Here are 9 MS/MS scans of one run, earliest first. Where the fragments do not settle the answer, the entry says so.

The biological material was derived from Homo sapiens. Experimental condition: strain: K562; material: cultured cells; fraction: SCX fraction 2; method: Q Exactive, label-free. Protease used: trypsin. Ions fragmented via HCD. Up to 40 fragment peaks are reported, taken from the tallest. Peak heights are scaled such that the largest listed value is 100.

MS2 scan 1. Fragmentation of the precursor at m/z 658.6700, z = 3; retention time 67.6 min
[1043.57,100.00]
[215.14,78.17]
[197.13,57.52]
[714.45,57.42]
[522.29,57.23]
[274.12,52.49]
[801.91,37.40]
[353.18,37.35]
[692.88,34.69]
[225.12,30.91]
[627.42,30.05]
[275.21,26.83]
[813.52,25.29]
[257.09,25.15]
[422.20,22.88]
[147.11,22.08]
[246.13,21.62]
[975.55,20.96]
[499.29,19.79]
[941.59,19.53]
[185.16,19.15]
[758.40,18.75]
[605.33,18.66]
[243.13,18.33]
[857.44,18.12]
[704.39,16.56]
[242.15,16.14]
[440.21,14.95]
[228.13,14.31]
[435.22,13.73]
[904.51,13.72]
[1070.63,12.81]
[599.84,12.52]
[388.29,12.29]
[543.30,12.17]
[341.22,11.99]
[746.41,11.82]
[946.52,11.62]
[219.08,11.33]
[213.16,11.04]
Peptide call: ELQSMADQEQVSPAAIKK picked at isotope +1
Est. probability: 0.90
Close rivals: none
Modified residues: none; Intensity explained: 51%; Observed mass: 1972.988 Da (M+1 peak); Order not shown by the fragments: E1-L2, A6-D7, P13-A15
Assignments:
- 147.11: y1
- 215.14: a2
- 219.08: SM internal
- 225.12: b2-H2O
- 228.13: QV internal
- 242.15: LQ internal
- 243.13: b2
- 275.21: y2
- 353.18: b3-H2O
- 388.29: y3
- 440.21: b4-H2O
- 599.84: y11++
- 627.42: y6
- 692.88: y13++
- 714.45: y7
- 758.40: y14++
- 801.91: y15++
- 813.52: y8
- 857.44: y16-NH3++
- 941.59: y9
- 1070.63: y10

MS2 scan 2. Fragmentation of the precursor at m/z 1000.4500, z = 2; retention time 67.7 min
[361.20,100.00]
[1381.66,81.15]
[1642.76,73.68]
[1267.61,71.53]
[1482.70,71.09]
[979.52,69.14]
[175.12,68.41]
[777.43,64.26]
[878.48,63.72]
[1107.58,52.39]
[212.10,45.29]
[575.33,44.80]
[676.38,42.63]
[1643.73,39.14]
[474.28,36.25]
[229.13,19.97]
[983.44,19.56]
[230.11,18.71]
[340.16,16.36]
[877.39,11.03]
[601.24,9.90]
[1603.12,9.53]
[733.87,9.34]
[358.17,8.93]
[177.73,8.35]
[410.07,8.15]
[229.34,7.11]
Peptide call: AGTQC[Carbamidomethyl]TNC[Carbamidomethyl]QTTTTTLWR
Est. probability: 0.99
Close rivals: none
Modified residues: carbamidomethylation on C5 and carbamidomethylation on C8; Intensity explained: 82%; Observed mass: 1998.885 Da; Order not shown by the fragments: A1-T3
Assignments:
- 175.12: y1
- 212.10: b3-H2O
- 230.11: b3
- 340.16: b4-H2O
- 358.17: b4
- 361.20: y2
- 474.28: y3
- 575.33: y4
- 601.24: b6-H2O
- 676.38: y5
- 777.43: y6
- 877.39: y14-NH3++
- 878.48: y7
- 979.52: y8
- 1107.58: y9
- 1267.61: y10
- 1381.66: y11
- 1482.70: y12

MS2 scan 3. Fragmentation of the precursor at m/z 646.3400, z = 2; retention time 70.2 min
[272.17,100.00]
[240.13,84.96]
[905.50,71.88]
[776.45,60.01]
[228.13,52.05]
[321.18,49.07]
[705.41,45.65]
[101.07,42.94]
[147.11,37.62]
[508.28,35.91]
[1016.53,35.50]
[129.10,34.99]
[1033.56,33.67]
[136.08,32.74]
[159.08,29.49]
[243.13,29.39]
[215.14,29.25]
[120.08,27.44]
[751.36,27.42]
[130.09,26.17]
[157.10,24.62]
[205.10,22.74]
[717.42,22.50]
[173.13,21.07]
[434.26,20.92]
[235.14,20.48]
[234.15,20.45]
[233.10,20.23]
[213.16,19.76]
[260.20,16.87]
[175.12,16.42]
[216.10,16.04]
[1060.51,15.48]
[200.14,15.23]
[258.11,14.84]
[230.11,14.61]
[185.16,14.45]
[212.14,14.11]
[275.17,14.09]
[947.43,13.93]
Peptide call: GTVQ[Deamidated]EAGTLLSSK
Est. probability: 0.50
Close rivals: GTVQEAGTLLSSK picked at isotope +1 (0.45)
The 1 Da shift has two readings: isotope or deamidation.
Observed mass: 1290.665 Da
Assignments for the leading candidate:
- 129.10: y1-H2O
- 130.09: y1-NH3
- 147.11: y1
- 159.08: b2
- 230.11: AGT internal
- 234.15: y2
- 240.13: b3-H2O
- 258.11: EAG internal
- 321.18: y3
- 434.26: y4
- 705.41: y7
- 776.45: y8
- 905.50: y9
- 1016.53: y10-H2O

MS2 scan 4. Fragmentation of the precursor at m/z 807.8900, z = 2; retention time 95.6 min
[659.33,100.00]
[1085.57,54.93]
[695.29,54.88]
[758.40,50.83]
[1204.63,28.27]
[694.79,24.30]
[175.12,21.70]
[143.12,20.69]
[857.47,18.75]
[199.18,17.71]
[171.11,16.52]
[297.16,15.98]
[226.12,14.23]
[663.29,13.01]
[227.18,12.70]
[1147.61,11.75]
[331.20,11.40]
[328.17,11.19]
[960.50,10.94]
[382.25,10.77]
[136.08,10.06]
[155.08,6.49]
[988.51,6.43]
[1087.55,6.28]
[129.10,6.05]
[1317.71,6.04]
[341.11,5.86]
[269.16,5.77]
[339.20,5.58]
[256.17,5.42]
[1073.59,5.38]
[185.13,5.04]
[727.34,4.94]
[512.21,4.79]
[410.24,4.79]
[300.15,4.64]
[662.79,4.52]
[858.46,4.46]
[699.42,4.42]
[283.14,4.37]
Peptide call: GIEDNPMVVPLC[Carbamidomethyl]NR picked at isotope +1
Est. probability: 0.75
Close rivals: GIEDN[Deamidated]PMVVPLC[Carbamidomethyl]NR (0.15)
The 1 Da shift has two readings: isotope or deamidation.
Observed mass: 1613.765 Da (M+1 peak)
Assignments for the leading candidate:
- 143.12: a2
- 171.11: b2
- 175.12: y1
- 300.15: b3
- 328.17: PMV internal
- 512.21: b5-NH3
- 659.33: y5
- 758.40: y6
- 857.47: y7
- 988.51: y8
- 1085.57: y9

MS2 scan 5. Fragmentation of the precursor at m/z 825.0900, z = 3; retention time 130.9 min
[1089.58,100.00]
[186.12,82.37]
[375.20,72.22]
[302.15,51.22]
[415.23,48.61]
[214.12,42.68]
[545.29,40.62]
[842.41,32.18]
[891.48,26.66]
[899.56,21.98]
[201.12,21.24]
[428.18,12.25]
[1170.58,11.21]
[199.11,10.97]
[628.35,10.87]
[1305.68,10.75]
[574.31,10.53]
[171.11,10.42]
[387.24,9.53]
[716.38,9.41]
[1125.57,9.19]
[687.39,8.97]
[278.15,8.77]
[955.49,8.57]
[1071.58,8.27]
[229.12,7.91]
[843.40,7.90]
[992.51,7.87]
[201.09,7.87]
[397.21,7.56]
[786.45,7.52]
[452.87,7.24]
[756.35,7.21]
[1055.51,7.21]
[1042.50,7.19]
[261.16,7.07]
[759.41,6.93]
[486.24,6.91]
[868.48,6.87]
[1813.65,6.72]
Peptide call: NVPGFLPTNDLSQPTGFLAQPMK picked at isotope +1
Est. probability: 0.85
Close rivals: anything else (0.15)
Modified residues: none; Intensity explained: 76%; Observed mass: 2472.248 Da (M+1 peak); Order not shown by the fragments: N1-V2, P3-L6, P7-D10, L11-Q13, G16-F17, A19-Q20, M22-K23
Assignments:
- 171.11: PT-CO internal
- 186.12: a2
- 199.11: PT internal
- 201.12: LS internal
- 214.12: b2
- 229.12: DL internal
- 261.16: FL internal
- 278.15: y2
- 302.15: PGF internal
- 375.20: y3
- 415.23: PGFL internal
- 428.18: PTND internal
- 486.24: y4-NH3
- 545.29: y10++
- 574.31: y5
- 628.35: b6
- 687.39: y6
- 891.48: y8
- 992.51: y9
- 1055.51: b10
- 1071.58: y10-H2O
- 1089.58: y10

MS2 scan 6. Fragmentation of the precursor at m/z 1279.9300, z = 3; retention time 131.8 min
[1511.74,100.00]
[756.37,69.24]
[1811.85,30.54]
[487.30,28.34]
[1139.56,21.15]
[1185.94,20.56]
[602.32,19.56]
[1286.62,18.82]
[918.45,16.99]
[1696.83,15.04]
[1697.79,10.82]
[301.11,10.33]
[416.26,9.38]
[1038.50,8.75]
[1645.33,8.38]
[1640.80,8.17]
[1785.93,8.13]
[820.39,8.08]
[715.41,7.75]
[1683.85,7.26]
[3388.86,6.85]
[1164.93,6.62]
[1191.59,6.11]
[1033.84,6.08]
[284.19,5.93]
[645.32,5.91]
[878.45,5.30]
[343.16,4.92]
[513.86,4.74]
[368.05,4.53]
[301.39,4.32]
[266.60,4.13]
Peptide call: IYEGQVEVTGDEYNVESIDGQPGAFTC[Carbamidomethyl]YLDAGLAR picked at isotope +1
Est. probability: 0.90
Close rivals: none
Modified residues: carbamidomethylation on C27; Intensity explained: 75%; Observed mass: 3836.768 Da (M+1 peak); Order not shown by the fragments: I1-V8, T9-I18, P22-A24, C27-Y28, G32-R35
Assignments:
- 301.11: DGQ internal
- 343.16: NVE internal
- 416.26: y4
- 487.30: y5
- 602.32: y6
- 715.41: y7
- 756.37: y14++
- 820.39: y15++
- 918.45: b8
- 1038.50: y9
- 1139.56: y10
- 1286.62: y11
- 1511.74: y14
- 1696.83: y16
- 1811.85: y17

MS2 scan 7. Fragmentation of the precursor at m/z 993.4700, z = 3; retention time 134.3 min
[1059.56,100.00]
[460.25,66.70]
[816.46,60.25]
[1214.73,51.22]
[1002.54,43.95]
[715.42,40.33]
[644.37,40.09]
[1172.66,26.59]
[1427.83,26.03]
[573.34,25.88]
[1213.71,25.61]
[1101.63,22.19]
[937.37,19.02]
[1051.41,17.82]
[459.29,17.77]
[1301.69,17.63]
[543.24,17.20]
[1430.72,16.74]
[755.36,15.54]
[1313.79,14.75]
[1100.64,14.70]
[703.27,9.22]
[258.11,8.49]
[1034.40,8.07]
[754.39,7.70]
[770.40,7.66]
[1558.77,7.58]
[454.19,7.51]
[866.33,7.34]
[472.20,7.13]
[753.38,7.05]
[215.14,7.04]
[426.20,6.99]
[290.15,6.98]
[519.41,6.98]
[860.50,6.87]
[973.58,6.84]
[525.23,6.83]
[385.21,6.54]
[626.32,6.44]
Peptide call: EGDVAAC[Carbamidomethyl]YANPSLAQEELGWTAALGLDR picked at isotope +1
Est. probability: 0.80
Close rivals: EGDVAAC[Carbamidomethyl]YANPSLAQ[Deamidated]EELGWTAALGLDR (0.05); anything else (0.15)
Observed mass: 2977.388 Da (M+1 peak)
Assignments for the leading candidate:
- 258.11: QE internal
- 290.15: y2
- 454.19: b5-H2O
- 460.25: y4
- 472.20: b5
- 525.23: b6-H2O
- 543.24: b6
- 573.34: y5
- 626.32: PSLAQE internal
- 644.37: y6
- 703.27: b7
- 715.42: y7
- 816.46: y8
- 866.33: b8
- 937.37: b9
- 1002.54: y9
- 1034.40: b10-NH3
- 1051.41: b10
- 1059.56: y10
- 1172.66: y11
- 1301.69: y12
- 1430.72: y13
- 1558.77: y14

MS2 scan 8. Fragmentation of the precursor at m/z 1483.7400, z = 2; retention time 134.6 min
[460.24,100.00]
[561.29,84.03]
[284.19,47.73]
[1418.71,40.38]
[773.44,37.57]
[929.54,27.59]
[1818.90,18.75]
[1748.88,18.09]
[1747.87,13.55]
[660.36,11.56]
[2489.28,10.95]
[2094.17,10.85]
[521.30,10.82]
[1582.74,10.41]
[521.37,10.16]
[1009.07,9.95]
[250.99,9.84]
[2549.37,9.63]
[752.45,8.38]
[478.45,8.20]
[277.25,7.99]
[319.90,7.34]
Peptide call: ILGQEGDASYLASEISTWDGVIVTPSEK picked at isotope +1
Est. probability: 0.90
Close rivals: none
Modified residues: none; Intensity explained: 68%; Observed mass: 2965.465 Da (M+1 peak); Order not shown by the fragments: I1-L11, S13-I15, S16-D19, G20-V21, P25-K28
Assignments:
- 460.24: y4
- 561.29: y5
- 660.36: y6
- 773.44: y7
- 929.54: y9
- 1418.71: y13
- 1747.87: y16
- 1748.88: y16 isotope
- 1818.90: y17

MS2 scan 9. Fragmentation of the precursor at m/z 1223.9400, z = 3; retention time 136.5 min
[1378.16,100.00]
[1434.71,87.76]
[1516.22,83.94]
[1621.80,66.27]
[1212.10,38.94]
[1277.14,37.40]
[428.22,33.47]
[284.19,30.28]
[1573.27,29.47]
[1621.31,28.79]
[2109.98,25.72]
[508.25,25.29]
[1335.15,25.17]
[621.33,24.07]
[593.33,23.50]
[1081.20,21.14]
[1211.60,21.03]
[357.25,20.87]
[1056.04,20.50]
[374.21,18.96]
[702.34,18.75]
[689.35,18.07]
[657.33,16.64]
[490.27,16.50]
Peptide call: VVDNPIYLSDMGAALTGAESHELQDVLEETNIPK picked at isotope +1
Est. probability: 0.60
Close rivals: anything else (0.40)
Observed mass: 3668.798 Da (M+1 peak)
Assignments:
- 357.25: y3
- 374.21: PIY internal
- 428.22: b4
- 508.25: b5-NH3
- 621.33: b6-NH3
- 689.35: PIYLSD internal
- 1211.60: y23++
- 1212.10: y23++ isotope
- 1277.14: y24++
- 1378.16: y26++
- 1434.71: y27++
- 1516.22: y28++
- 1621.31: y30++
- 1621.80: y30++ isotope